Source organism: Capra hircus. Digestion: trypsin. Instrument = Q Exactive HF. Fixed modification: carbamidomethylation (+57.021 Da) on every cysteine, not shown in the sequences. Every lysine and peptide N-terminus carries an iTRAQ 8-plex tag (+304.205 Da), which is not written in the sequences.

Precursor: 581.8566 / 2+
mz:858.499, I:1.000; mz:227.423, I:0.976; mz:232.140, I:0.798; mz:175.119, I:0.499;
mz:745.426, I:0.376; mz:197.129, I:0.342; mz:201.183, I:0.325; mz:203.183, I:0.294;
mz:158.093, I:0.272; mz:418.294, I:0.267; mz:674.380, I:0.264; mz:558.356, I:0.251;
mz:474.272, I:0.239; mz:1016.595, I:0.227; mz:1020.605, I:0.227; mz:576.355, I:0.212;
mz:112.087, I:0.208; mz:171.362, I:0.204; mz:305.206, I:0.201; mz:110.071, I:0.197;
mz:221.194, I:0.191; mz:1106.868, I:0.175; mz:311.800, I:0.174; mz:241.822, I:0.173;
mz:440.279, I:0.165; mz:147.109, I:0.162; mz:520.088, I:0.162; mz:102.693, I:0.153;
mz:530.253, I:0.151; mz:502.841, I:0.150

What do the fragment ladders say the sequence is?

With a charge of 2+, the precursor at m/z 581.8566 amounts to 1161.699 Da as a neutral molecule.

Starting from water plus a proton (19.018), the y series reads from the C-terminus:
y1 175.119: +156.101 = R
y2 232.140: +57.021 = G
y4 474.272: +242.132 = a gap (could be E + L/I, in either order)
y6 674.380: +200.108 = a gap (could be L/I + S, or T + V, in either order)
y7 745.426: +71.046 = A
From the last y ion up to MH+: 417.28 = L/I with the terminal +304.21

Beginning at a proton (1.007), read the b ions from the N-terminus:
b1 418.294: +417.287 = L/I with the terminal +304.21
b3 576.355: +158.061 = a gap (could be A + S, or G + T, in either order)

b 576.355 plus y 674.380 differs from the neutral mass plus two protons by 87.02 = S
b 576.355 plus y 474.272 differs from the neutral mass plus two protons by 113.09 = L/I

So far the sequence reads LASL[gap 242.132]GR, with masses in place of the unread parts. L stands for leucine or isoleucine, which have the same mass.

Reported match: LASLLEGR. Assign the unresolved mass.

242.132: LE, 242.127 by calculation
Its calculated mass is 1161.702 Da, and the precursor gives 1161.699.

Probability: 99%
Marked peaks: {"y1": 175.119, "y2": 232.140, "y4": 474.272, "y6": 674.380, "y7": 745.426, "b1": 418.294, "b3": 576.355, "y1-NH3": 158.093, "b3-H2O": 558.356, "immonium R-NH3": 112.087}